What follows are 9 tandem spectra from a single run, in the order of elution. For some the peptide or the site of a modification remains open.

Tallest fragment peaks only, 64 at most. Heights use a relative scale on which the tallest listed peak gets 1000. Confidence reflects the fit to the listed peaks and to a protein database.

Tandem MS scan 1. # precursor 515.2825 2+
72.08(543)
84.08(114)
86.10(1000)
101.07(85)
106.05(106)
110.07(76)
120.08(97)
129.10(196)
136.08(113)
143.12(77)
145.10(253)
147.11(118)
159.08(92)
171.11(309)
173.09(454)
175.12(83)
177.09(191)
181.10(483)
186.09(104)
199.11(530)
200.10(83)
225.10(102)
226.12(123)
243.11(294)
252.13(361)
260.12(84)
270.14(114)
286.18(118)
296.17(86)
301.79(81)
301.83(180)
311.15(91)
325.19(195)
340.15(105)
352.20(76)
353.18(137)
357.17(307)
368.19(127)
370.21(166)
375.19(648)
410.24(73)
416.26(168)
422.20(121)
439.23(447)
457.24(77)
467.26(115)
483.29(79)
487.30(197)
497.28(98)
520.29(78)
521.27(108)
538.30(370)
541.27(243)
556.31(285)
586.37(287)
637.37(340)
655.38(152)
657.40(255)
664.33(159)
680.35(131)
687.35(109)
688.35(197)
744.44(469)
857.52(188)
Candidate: QAAVSVVPTAS
Estimated probability: 99%
Modified residues: none
Elemental formula: C44H76N12O16
Mass error: +0.2 ppm
Share of listed intensity explained: 36%
Measured neutral mass: 1028.550 Da
Peaks accounted for:
* 72.08 = Imm-V
* 101.07 = a1
* 106.05 = y1
* 159.08 = y2-H2O
* 177.09 = y2
* 200.10 = b2
* 252.13 = internal-PTA-H2O
* 260.12 = y3-H2O
* 270.14 = internal-PTA
* 286.18 = internal-VSV
* 352.20 = b4-H2O
* 353.18 = b4-NH3
* 357.17 = y4-H2O
* 370.21 = b4
* 375.19 = y4
* 439.23 = b5-H2O
* 457.24 = b5
* 538.30 = b6-H2O
* 556.31 = b6
* 637.37 = b7-H2O
* 655.38 = b7

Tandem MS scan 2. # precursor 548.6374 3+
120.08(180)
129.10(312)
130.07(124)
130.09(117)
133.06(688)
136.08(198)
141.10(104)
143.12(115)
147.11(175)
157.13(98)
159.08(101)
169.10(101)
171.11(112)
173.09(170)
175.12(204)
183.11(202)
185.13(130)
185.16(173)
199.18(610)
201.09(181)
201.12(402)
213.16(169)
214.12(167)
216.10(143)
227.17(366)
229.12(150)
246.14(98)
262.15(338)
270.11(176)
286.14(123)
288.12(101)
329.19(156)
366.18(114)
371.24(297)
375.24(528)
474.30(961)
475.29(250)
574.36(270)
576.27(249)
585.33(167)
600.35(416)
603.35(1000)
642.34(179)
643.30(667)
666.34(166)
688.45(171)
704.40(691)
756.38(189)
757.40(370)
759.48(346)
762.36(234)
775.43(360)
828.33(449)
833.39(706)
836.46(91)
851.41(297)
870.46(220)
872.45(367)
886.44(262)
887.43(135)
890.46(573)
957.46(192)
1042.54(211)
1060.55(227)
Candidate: ERVEEIEALVNTIK selected as M+1
Estimated probability: 50%
Measured neutral mass: 1642.890 Da (M+1 peak)
Peaks accounted for:
* 129.10 = y1-H2O
* 130.09 = y1-NH3
* 147.11 = y1
* 475.29 = y4
* 574.36 = y5
* 643.30 = b5
* 756.38 = b6

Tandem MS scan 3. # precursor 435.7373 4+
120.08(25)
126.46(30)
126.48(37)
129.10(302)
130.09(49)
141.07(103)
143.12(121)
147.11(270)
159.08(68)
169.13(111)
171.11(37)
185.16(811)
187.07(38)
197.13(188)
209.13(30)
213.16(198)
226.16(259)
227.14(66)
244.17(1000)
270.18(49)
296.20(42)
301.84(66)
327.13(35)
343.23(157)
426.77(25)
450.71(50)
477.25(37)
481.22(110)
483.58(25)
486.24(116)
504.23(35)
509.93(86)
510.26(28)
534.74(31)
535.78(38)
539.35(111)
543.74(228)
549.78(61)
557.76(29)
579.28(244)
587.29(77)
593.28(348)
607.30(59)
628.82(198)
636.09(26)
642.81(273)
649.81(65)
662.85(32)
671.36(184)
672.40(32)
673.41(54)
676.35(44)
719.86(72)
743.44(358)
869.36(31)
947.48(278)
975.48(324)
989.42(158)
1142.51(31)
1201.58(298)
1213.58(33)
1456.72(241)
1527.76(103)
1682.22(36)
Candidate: LVADGTIVPAPEPVVPK plus a calcium ion in place of two protons (+37.947 Da), site not determined
Estimated probability: 90%
Measured neutral mass: 1738.920 Da
Peaks accounted for:
* 129.10 = y1-H2O
* 130.09 = y1-NH3
* 141.07 = internal-GT-H2O
* 143.12 = internal-VA-CO
* 147.11 = y1
* 159.08 = internal-GT
* 169.13 = internal-VP-CO
* 171.11 = internal-VA
* 185.16 = a2
* 187.07 = internal-AD
* 197.13 = internal-VP
* 213.16 = b2
* 226.16 = y2-H2O
* 227.14 = y2-NH3
* 244.17 = y2
* 270.18 = y5^2
* 296.20 = internal-PVV
* 343.23 = y3
* 477.25 = y9-H2O^2
* 486.24 = y9^2
* 535.78 = y10^2
* 539.35 = y5
* 662.85 = y13-NH3^2
* 671.36 = y13^2
* 719.86 = y14-H2O^2
* 1201.58 = b12
* 1456.72 = y14
* 1527.76 = y15

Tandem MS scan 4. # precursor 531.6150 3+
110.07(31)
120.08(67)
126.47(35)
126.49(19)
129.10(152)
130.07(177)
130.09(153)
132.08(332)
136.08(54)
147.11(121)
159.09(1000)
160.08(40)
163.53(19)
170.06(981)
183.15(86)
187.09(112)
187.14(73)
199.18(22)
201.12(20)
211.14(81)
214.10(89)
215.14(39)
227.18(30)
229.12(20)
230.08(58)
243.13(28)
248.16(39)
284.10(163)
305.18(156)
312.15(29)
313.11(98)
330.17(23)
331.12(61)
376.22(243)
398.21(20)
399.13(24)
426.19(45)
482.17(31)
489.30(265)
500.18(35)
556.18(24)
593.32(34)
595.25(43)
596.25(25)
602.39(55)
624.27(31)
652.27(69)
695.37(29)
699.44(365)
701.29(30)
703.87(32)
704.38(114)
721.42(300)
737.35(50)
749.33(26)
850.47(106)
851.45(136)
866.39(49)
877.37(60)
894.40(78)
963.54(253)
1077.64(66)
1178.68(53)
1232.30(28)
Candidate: WNDTIIEPLLAGTK with a sodium ion in place of a proton (+21.982 Da); the site is not settled
Estimated probability: 90%
Measured neutral mass: 1591.823 Da
Peaks accounted for:
* 129.10 = y1-H2O
* 130.09 = y1-NH3
* 147.11 = y1
* 159.09 = Imm-W
* 183.15 = internal-PL-CO
* 187.14 = internal-TI-CO
* 199.18 = internal-II-CO
* 211.14 = internal-PL
* 215.14 = internal-TI
* 227.18 = internal-II
* 230.08 = internal-ND
* 248.16 = y2
* 284.10 = b2-NH3
* 305.18 = y3
* 312.15 = internal-DTI-H2O
* 313.11 = internal-NDT-H2O
* 330.17 = internal-DTI
* 331.12 = internal-NDT
* 376.22 = y4
* 399.13 = b3-NH3
* 489.30 = y5
* 500.18 = b4-NH3
* 602.39 = y6
* 695.37 = y13-NH3^2
* 699.44 = y7
* 703.87 = y13^2
* 850.47 = y8
* 877.37 = b7-NH3
* 894.40 = b7
* 963.54 = y9

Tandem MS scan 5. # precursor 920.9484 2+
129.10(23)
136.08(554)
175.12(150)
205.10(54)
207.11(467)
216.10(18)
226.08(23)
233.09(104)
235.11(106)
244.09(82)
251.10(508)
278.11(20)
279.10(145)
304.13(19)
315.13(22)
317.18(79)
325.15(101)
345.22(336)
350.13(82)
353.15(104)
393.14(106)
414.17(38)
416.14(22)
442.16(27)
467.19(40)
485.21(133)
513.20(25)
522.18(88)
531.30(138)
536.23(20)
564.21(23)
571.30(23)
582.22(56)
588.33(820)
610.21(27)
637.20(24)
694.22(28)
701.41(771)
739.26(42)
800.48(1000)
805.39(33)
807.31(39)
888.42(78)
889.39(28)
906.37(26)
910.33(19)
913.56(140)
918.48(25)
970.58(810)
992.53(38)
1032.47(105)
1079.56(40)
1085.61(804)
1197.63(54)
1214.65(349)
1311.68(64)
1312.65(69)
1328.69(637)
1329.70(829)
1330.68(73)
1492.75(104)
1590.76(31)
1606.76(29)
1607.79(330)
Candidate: AYN(deam)YNEDGIVLGWGLR
Estimated probability: 98%
Modified residues: deamidation on N3
Elemental formula: C84H121N21O26
Mass error: +1.7 ppm
Share of listed intensity explained: 84%
Measured neutral mass: 1839.882 Da
Peaks accounted for:
* 136.08 = Imm-Y
* 175.12 = y1
* 207.11 = a2
* 216.10 = internal-NE-CO
* 226.08 = internal-NE-H2O
* 235.11 = b2
* 244.09 = internal-NE
* 251.10 = internal-YN(deam)-CO
* 278.11 = internal-YN
* 279.10 = internal-YN(deam)
* 345.22 = y3
* 350.13 = b3
* 393.14 = internal-N(deam)YN
* 416.14 = internal-NEDG
* 442.16 = internal-YN(deam)Y
* 485.21 = a4
* 513.20 = b4
* 522.18 = internal-N(deam)YNE
* 531.30 = y4
* 571.30 = y5-NH3
* 588.33 = y5
* 610.21 = b5-NH3
* 701.41 = y6
* 739.26 = b6-NH3
* 800.48 = y7
* 910.33 = b8-H2O
* 913.56 = y8
* 970.58 = y9
* 1085.61 = y10
* 1197.63 = y11-NH3
* 1214.65 = y11
* 1311.68 = y12-NH3
* 1328.69 = y12
* 1329.70 = y12 13C
* 1606.76 = y14

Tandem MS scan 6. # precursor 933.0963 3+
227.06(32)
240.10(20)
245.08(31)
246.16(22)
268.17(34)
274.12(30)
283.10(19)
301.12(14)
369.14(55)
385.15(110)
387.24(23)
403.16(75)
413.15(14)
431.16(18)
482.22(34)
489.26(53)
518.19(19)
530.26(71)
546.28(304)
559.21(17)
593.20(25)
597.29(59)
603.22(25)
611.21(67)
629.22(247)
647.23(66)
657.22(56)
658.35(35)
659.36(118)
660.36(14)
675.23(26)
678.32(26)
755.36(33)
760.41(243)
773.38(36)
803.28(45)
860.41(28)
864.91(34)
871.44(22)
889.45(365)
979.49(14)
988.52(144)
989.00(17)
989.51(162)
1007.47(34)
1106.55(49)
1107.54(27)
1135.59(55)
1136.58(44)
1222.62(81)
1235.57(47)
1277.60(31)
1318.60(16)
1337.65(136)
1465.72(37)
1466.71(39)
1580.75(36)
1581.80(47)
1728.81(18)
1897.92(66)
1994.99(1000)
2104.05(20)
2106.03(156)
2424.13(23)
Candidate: EDEN(-nh3)GFQPGLFDKDSFVETLGGWAR
Estimated probability: 75%
Measured neutral mass: 2796.267 Da
Peaks accounted for:
* 227.06 = b2-H2O
* 245.08 = b2
* 246.16 = y2
* 268.17 = internal-PGL
* 431.16 = internal-EN(-nh3)GF
* 489.26 = y4
* 530.26 = internal-PGLFD
* 546.28 = y5
* 647.23 = a6
* 657.22 = b6-H2O
* 658.35 = internal-PGLFDK
* 659.36 = y6
* 675.23 = b6
* 760.41 = y7
* 803.28 = b7
* 871.44 = y8-H2O
* 889.45 = y8
* 988.52 = y9
* 989.00 = y18-H2O^2
* 1135.59 = y10
* 1222.62 = y11
* 1337.65 = y12
* 1580.75 = y14
* 1897.92 = y17
* 1994.99 = y18
* 2106.03 = y19-NH3

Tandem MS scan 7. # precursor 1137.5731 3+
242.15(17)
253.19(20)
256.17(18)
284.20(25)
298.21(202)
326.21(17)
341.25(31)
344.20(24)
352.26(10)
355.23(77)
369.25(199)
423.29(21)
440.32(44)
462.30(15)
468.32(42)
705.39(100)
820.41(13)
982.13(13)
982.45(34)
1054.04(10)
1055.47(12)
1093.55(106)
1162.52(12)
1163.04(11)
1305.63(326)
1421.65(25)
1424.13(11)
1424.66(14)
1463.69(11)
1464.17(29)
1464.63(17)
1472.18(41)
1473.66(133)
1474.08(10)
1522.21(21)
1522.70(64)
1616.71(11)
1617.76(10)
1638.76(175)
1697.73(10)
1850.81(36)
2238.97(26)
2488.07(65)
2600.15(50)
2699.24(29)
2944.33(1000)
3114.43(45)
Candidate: ALLAVPFVLYSQPHGVFEDPDSSVDTLSQTR, carrying a sodium ion in place of a proton (+21.982 Da) at an undetermined site
Estimated probability: 40%
Measured neutral mass: 3409.697 Da
Peaks accounted for:
* 284.20 = internal-LAV
* 298.21 = b3
* 341.25 = a4
* 344.20 = y6-H2O^2
* 369.25 = b4
* 440.32 = a5
* 468.32 = b5
* 705.39 = y6
* 820.41 = y7
* 1093.55 = y10
* 1162.52 = y21^2
* 1305.63 = y12
* 1463.69 = y26-NH3^2
* 1472.18 = y26^2
* 2699.24 = y24

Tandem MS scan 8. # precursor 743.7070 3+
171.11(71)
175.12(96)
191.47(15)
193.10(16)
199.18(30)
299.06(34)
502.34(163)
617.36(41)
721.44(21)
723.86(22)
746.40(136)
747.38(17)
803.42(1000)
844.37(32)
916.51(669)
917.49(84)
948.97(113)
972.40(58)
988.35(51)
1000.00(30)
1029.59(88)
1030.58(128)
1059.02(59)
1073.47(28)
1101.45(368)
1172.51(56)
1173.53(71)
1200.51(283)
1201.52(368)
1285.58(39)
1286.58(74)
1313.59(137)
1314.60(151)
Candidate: LGYC(cam)DVIEEVIIGEDTLIR and a sodium ion in place of a proton (+21.982 Da), position not fixed by the fragments
Estimated probability: 90%
Measured neutral mass: 2228.099 Da
Peaks accounted for:
* 175.12 = y1
* 502.34 = y4
* 617.36 = y5
* 746.40 = y6
* 803.42 = y7
* 916.51 = y8
* 972.40 = b8
* 1029.59 = y9
* 1101.45 = b9
* 1200.51 = b10
* 1201.52 = b10 13C
* 1313.59 = b11
* 1314.60 = b11 13C

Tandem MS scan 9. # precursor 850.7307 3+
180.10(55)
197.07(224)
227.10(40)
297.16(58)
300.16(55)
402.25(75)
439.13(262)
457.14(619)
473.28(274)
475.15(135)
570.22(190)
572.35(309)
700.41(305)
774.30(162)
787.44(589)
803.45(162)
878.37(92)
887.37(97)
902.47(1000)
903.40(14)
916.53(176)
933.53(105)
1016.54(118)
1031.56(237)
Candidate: C(pyrocam)ETTLDALLM(ox)DGDTLDSGAVANLR
Estimated probability: 35%
Measured neutral mass: 2549.170 Da
Peaks accounted for:
* 300.16 = internal-LDA
* 402.25 = y3
* 457.14 = b4-H2O
* 473.28 = y4
* 475.15 = b4
* 570.22 = b5-H2O
* 572.35 = y5
* 700.41 = y7
* 774.30 = b7
* 787.44 = y8
* 887.37 = b8
* 902.47 = y9

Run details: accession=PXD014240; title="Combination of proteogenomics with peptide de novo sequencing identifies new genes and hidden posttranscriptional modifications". The sample under study is from Sordaria macrospora. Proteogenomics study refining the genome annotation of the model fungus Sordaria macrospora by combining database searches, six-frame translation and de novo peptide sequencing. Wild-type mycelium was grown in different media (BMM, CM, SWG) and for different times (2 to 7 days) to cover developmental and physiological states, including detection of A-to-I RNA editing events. Conditions of this sample: strain: R19027 (wild type); genotype: wild type; genome: PRJNA391581; material: mycelium; time: 7 days; medium: BMM liquid medium; method: trypsin digestion, pH 8. Digestion was done with trypsin.